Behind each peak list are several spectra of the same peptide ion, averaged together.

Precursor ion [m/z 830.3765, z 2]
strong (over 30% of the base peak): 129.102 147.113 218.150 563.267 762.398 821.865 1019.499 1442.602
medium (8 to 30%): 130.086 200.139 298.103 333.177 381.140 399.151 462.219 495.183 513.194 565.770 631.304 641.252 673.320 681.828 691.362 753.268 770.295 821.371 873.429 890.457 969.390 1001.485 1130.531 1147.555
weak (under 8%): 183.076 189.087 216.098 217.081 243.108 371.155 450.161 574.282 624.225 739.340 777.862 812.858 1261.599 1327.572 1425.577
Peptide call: Q(-17.03)ADTNQEQAKTEDAK (confidence 99%)
Formula: C66H106N20O30 | Theoretical neutral mass: 1658.7384 Da | Intensity explained: 98% | Cleavages seen: 13 of 14 | Protein: Sec-independent protein translocase protein TatA (tatA, P69428) | Organism: Escherichia coli | Order taken from the database: Q1-A2
Peak annotations:
mz,ion
218.150,y(2)
563.267,y(5)
147.113,y(1)
1442.602,b(13)
129.102,y(1)-18
1019.499,y(9)
821.865,precursor-17(2+)
762.398,y(7)
641.252,b(6)
399.151,b(4)
333.177,y(3)
890.457,y(8)
691.362,y(6)
681.828,y(12)(2+)
770.295,b(7)
821.371,precursor-18(2+)
130.086,y(1)-17
381.140,b(4)-18
513.194,b(5)
462.219,y(4)
873.429,y(8)-17
1147.555,y(10)
631.304,y(11)(2+)
495.183,b(5)-18
969.390,b(9)
1130.531,y(10)-17
298.103,b(3)
200.139,y(2)-18
1001.485,y(9)-18
673.320,y(12)-17(2+)
565.770,y(10)-17(2+)
753.268,b(7)-17
574.282,y(10)(2+)
1261.599,y(11)
189.087,int DT-28
624.225,b(6)-17
216.098,int TN
1425.577,b(13)-17
739.340,y(13)(2+)
1327.572,b(12)
243.108,int NQ
371.155,a(4)
183.076,b(2)
217.081,int DT

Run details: The material is from Escherichia coli. Fragmentation method: HCD.